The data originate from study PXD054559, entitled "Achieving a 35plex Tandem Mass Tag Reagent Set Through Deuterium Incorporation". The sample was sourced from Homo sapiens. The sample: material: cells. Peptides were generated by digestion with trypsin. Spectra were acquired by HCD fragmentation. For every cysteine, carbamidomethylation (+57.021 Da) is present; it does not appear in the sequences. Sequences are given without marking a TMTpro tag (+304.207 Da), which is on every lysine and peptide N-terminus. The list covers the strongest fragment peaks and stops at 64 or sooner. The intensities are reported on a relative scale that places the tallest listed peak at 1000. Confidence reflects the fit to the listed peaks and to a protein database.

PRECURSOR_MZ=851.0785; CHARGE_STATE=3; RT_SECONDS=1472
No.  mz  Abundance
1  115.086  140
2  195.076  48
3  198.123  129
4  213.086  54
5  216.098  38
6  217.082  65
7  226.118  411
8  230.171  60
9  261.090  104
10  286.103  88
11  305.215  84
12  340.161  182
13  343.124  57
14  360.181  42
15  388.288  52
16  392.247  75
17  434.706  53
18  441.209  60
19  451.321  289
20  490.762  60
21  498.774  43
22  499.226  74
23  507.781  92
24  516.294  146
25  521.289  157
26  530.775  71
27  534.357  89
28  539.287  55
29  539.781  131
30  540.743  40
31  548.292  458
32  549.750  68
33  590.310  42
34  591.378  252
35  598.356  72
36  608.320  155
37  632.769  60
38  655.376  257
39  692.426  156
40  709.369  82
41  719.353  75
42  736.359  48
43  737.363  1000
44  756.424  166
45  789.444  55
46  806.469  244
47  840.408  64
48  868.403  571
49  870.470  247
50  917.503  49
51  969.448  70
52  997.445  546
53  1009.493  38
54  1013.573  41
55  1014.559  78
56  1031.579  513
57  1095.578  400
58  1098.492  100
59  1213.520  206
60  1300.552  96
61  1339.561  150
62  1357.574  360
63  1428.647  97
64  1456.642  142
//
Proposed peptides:
1) SESEMETDSGVPQNTGM[Oxidation]K, very high
Mods: oxidation on M17; Calculated mass: 2550.2075 Da; Share of listed intensity explained: 86%; Bonds covered: 16 of 17; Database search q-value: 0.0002; From protein: La-related protein 7 (LARP7, Q4G0J3); Neutral mass: 2550.214 Da
Assigned peaks: 198.123: int. PQ-CO, 216.098: int. NT, 217.082: int. ES, 226.118: int. PQ, 261.090: int. EM, 305.215: intact tag, 340.161: int. PQN, 392.247: b1, 441.209: int. PQNT, 451.321: y1, 490.762: y6-H2O++, 516.294: y7-CH4SO++, 521.289: b2, 534.357: y2-CH4SO, 539.287: y7-H2O++, 539.781: y7-NH3++, 548.292: y7++, 590.310: b3-H2O, 591.378: y3-CH4SO, 598.356: y2, 608.320: b3, 655.376: y3, 692.426: y4-CH4SO, 709.369: a4, 719.353: b4-H2O, 737.363: b4, 756.424: y4, 806.469: y5-CH4SO, 840.408: a5, 868.403: b5, 870.470: y5, 969.448: a6, 997.445: b6, 1031.579: y7-CH4SO, 1095.578: y7, 1098.492: b7, 1213.520: b8, 1300.552: b9, 1339.561: b10-H2O, 1357.574: b10, 1428.647: a11, 1456.642: b11